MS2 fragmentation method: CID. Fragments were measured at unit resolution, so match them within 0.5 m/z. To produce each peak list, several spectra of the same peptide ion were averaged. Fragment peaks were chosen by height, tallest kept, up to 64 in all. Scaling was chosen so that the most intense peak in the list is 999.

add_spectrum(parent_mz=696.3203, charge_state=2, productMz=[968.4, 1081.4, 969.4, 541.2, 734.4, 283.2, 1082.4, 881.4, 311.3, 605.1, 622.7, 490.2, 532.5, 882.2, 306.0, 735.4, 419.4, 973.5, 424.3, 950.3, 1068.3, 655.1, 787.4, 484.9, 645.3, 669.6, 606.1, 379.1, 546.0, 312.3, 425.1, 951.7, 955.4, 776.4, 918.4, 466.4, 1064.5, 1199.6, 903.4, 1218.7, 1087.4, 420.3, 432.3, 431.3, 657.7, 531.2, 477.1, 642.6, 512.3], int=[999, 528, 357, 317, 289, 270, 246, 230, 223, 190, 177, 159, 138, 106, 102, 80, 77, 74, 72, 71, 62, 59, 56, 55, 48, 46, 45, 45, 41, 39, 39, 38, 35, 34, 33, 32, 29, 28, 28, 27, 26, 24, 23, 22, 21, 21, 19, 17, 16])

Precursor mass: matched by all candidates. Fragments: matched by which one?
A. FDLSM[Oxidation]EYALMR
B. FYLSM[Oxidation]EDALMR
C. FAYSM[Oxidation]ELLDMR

Candidate B. Looking at matched b and y ions, we get 5 for A, 15 for B and 3 for C.

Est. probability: 0.99
Annotated peaks: 283.2 is a2 | 306.0 is y2 | 311.3 is b2 | 419.4 is y3 | 420.3 is y3 iso1 | 424.3 is b3 | 484.9 is y8^2 | 490.2 is y4 | 532.5 is y9-H2O^2 | 541.2 is y9^2 | 605.1 is y5 | 606.1 is y5 iso1 | 622.7 is y10^2 | 734.4 is y6 | 735.4 is y6 iso1 | 787.4 is b6 | 881.4 is y7 | 950.3 is y8-H2O | 955.4 is b8-H2O | 968.4 is y8 | 969.4 is y8 iso1 | 973.5 is b8 | 1064.5 is y9-NH3 | 1081.4 is y9 | 1082.4 is y9 iso1 | 1199.6 is b10-H2O